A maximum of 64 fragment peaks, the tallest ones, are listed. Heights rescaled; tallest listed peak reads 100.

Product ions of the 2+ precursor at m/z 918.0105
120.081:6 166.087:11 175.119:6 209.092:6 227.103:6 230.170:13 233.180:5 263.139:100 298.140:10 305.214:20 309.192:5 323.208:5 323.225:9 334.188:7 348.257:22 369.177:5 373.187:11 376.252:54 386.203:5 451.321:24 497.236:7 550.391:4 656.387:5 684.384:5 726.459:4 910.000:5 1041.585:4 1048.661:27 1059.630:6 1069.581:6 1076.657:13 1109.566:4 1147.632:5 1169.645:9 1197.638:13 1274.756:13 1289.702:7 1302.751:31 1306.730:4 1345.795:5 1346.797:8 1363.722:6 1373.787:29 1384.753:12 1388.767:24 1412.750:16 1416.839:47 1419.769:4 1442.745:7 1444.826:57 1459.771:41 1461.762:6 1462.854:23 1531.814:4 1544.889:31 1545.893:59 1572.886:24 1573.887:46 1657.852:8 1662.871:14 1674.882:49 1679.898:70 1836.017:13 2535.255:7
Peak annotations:
  166.09 y1 +F
  263.14 y2 +P
  1109.57 y11
  1459.77 y14 +PPR
  376.25 b1 +(tmtpro)-A
  726.46 b4 +PPR
  1076.66 b8
  1302.75 b10 +PE
  1373.79 b11 +A
  1444.83 b12 +A
  1572.89 b13 +Q
  373.19 y3-H2O
  1442.75 y14-NH3
  1059.63 b8-NH3
  348.26 a1
  1048.66 a8
  1274.76 a10
  1345.80 a11
  1416.84 a12
  1544.89 a13
  298.14 internal-PEA
  369.18 internal-PEAA
  497.24 internal-PEAAQ
  120.08 immonium F
  305.21 tag ion
Shortlist:
* (tmtpro)-APPRPGPVPEAAQPF (secure, 99%)
Modified residues: a TMTpro tag on the N-terminus; Monoisotopic mass: 1834.0062 Da; Precursor mass error: +0.1 ppm; Intensity explained: 53%; Bonds covered: 8 of 14; Taxon: Homo sapiens; Peptide ends: one end was not made by the enzyme

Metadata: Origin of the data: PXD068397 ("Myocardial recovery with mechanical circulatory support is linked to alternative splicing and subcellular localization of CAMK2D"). The sample was sourced from Homo sapiens. The peptides come from proteins digested with trypsin. Recorded on Q Exactive HF-X. Where isotope peaks gave a fragment's charge, it was converted to its singly charged m/z.